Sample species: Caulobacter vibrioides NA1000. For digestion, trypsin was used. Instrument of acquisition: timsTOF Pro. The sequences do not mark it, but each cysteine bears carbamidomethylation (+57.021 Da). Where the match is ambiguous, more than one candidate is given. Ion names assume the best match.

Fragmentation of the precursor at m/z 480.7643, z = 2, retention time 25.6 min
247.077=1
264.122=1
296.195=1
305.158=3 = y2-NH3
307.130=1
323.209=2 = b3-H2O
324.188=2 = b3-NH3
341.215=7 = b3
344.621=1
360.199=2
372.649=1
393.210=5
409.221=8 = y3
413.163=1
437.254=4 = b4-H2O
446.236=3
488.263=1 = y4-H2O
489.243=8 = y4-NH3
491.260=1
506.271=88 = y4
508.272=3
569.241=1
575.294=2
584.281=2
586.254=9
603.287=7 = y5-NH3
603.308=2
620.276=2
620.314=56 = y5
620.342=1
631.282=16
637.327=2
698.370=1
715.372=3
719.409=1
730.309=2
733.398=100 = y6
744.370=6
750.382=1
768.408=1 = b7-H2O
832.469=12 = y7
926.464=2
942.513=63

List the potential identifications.
QVLNPSFR
Confidence: confident, 99%
Could also be: n/a

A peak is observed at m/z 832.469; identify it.
The peak at m/z 832.469 is assigned to y7, which represents the last 7 residues (VLNPSFR), charge 1+.

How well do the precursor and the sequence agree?
Error in ppm: -5.0 (calculated m/z 480.7667).

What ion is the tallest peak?
Peak at m/z 733.398, assigned y6: the last 6 residues (LNPSFR), charge 1+.

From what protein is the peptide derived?
Large ribosomal subunit assembly factor BipA (bipA, A0A0H3C6J8), residues 596 to 603.